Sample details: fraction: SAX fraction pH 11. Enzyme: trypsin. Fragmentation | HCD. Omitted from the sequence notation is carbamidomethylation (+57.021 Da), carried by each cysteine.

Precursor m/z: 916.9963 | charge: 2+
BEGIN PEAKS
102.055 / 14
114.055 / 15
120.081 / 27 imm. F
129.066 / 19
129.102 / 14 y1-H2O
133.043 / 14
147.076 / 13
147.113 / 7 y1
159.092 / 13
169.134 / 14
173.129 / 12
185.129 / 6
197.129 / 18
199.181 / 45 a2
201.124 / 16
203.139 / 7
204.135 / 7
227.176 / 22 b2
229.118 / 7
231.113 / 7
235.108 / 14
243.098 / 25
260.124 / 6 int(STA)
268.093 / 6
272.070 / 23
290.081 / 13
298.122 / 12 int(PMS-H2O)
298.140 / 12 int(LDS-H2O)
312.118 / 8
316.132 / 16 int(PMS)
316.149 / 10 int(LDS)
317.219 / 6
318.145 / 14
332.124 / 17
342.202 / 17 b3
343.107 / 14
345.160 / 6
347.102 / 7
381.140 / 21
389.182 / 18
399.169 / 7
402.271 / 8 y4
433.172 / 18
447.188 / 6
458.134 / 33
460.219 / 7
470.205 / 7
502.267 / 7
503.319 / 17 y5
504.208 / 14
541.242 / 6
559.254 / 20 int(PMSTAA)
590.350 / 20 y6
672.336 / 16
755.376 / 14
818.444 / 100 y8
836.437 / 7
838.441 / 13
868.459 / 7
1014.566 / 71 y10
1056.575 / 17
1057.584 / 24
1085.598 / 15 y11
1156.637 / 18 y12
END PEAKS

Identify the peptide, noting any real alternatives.
ILDSFTAAPVPMSTAALK
Estimated confidence: 99%

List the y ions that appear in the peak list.
y1, y4, y5, y6, y8, y10, y11 and y12.